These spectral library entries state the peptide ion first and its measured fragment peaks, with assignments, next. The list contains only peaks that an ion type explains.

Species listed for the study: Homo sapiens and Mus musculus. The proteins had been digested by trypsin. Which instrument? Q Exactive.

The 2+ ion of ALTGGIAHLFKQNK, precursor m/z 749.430
110.07  254 (imm H)
129.10  995 (y1-18)
147.11  196 (y1)
157.13  1000 (a2)
185.13  792 (b2)
261.16  577 (y2)
371.20  238 (y3-18)
372.18  259 (y3-17)
382.21  173 (b5-18)
389.21  230 (y3)
400.22  368 (b5)
485.31  221 (a6)
513.30  213 (b6)
517.31  267 (y4)
606.85  328 (y11^2)
648.36  214 (y12-18^2)
657.37  907 (y12^2)
657.87  979 (y12^2 13C)
664.38  503 (y5)
721.40  405 (b8)
740.42  240 (precursor-18^2)
740.92  554 (precursor-17^2)
777.46  360 (y6)
834.48  254 (b9)
914.52  557 (y7)
981.55  169 (b10)
985.56  456 (y8)
1212.70  290 (y11)
1313.72  316 (y12)
1314.74  486 (y12 13C)
Probability correct: 0.99

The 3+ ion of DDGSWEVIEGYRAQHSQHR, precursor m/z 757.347
159.09  351 (imm W)
175.12  341 (y1)
203.07  162 (a2)
231.06  323 (b2)
288.08  183 (b3)
357.10  174 (b4-18)
375.11  170 (b4)
543.18  186 (b5-18)
620.31  436 (y10^2)
684.83  406 (y11^2)
741.37  923 (y12^2)
751.68  323 (precursor-17^3)
790.91  771 (y13^2)
846.92  186 (y14-17^2)
855.43  1000 (y14^2)
948.46  605 (y15^2)
991.99  222 (y16^2)
1020.50  168 (y17^2)
Probability correct: 0.99